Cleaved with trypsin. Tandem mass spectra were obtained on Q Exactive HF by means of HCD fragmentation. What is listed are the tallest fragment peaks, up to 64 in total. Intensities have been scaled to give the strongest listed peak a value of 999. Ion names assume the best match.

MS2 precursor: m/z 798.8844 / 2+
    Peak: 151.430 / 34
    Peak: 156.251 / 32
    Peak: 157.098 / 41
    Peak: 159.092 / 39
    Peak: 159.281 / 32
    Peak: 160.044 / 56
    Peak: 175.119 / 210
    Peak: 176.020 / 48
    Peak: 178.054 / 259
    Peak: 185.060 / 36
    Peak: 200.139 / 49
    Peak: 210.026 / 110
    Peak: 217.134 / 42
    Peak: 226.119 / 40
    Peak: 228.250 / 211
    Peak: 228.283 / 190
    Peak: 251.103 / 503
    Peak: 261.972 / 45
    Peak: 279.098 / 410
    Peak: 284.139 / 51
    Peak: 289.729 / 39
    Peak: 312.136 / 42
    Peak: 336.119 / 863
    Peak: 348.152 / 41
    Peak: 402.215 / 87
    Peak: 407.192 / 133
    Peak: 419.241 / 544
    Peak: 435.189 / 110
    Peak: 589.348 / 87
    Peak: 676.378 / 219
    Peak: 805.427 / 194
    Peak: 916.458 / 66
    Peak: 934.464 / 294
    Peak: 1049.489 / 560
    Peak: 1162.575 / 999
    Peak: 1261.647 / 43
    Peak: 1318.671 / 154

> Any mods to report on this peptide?
None.

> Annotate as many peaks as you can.
y10 (1162.575) | b3 (336.119) | y9 (1049.489) | y3 (419.241) | a2 (251.103) | b2 (279.098) | y8 (934.464) | y6 (676.378) | y1 (175.119) | y7 (805.427) | y12 (1318.671) | a4 (407.192) | b4 (435.189) | y3-NH3 (402.215) | y5 (589.348) | y8-H2O (916.458) | y11 (1261.647) | internal-GV (157.098)

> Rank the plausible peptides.
DYGVLDEESGIPFR
Match probability: 99%
Close rivals: none